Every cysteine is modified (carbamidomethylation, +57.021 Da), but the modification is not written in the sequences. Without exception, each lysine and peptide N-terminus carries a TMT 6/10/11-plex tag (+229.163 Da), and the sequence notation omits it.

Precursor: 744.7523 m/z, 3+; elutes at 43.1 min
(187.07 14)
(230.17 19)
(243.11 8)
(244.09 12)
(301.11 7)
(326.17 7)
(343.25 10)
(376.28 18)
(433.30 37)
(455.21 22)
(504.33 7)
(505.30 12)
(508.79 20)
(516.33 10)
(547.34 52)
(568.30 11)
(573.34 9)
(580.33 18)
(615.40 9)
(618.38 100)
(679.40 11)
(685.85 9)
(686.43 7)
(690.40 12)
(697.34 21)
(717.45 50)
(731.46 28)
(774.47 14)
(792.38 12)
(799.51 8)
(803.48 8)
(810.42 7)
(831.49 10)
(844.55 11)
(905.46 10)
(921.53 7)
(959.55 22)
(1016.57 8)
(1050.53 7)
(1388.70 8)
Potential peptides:
1. GAFIVGGQGGEGELLANGK [99%]
Modified residues: only the fixed ones
Monoisotopic mass: 2231.2316 Da
Bonds covered: 13 of 18
Measured neutral mass: 2231.235 Da
Marked peaks: 187.07 internal-GE, 230.17 tag ion, 243.11 internal-GGQ, 244.09 internal-GGE, 301.11 internal-GGEG, 376.28 y1, 433.30 y2, 505.30 b3, 547.34 y3, 580.33 y9^2, 618.38 b4, 717.45 b5, 731.46 y5, 774.47 b6, 831.49 b7, 844.55 y6, 959.55 b8, 1016.57 b9, 1388.70 b13
Likely co-fragmented peptide: LTEIIGEAGK, 2+, precursor 744.96. Ions: 504.33 y3, 573.34 b3, 686.43 b4, 690.40 y5, 799.51 b5, 803.48 y6

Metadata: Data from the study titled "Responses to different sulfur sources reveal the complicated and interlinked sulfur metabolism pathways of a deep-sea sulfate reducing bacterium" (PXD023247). Source organism: Oceanidesulfovibrio marinus. Sample details: run type: fraction series; strain: CS1; material: cells. Digestion enzyme: trypsin. The instrument in this experiment was Q Exactive Plus; ions were fragmented by HCD.